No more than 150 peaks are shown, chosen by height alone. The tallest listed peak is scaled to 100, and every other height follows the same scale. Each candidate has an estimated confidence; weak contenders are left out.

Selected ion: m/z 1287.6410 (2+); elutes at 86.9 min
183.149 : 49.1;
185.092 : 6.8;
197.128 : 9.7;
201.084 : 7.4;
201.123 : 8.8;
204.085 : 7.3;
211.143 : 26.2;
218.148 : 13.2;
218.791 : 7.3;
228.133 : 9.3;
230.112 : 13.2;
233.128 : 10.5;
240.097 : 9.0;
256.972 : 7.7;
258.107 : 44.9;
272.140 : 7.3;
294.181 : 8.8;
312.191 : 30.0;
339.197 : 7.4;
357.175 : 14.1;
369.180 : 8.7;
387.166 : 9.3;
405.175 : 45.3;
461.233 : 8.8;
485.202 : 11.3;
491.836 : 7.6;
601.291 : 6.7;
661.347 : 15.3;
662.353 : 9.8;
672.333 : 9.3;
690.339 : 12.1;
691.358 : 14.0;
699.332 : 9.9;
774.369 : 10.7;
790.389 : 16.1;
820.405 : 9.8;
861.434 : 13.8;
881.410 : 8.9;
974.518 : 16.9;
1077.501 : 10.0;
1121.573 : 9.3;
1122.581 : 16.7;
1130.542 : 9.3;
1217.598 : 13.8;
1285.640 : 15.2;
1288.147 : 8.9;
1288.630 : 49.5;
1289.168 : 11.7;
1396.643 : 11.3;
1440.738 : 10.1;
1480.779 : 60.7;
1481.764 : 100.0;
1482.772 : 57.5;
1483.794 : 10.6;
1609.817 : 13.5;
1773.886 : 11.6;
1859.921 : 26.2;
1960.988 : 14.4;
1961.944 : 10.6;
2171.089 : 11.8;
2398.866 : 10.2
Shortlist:
  QEFPITSYQPVYFLAESLQDAK (90%)
Calculated mass: 2573.2690 Da | Mass error: -0.6 ppm | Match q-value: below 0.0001 | Source protein: phenylalanine 4-monooxygenase (PHATRDRAFT_13175, B7G1T1) | Taxon: Phaeodactylum tricornutum | Order not shown by the fragments: Q1-E2, P4-Y12, S17-L18, Q19-D20, A21-K22
Peak assignments:
- y2-17, 201.123
- y2, 218.148
- a2, 230.112
- b2-18, 240.097
- b2, 258.107
- int(PIT-18), 294.181
- int(PIT), 312.191
- int(LQD), 357.175
- b3-18, 387.166
- b3, 405.175
- y4, 461.233
- b4-17, 485.202
- y6, 661.347
- y6 iso1, 662.353
- int(PITSYQ), 690.339
- b6-17, 699.332
- y7, 790.389
- y8, 861.434
- y9, 974.518
- y10, 1121.573

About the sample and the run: This one is from Phaeodactylum tricornutum. Recorded for this sample: material: cells. The proteins had been digested by trypsin. The instrument used was Q Exactive Plus.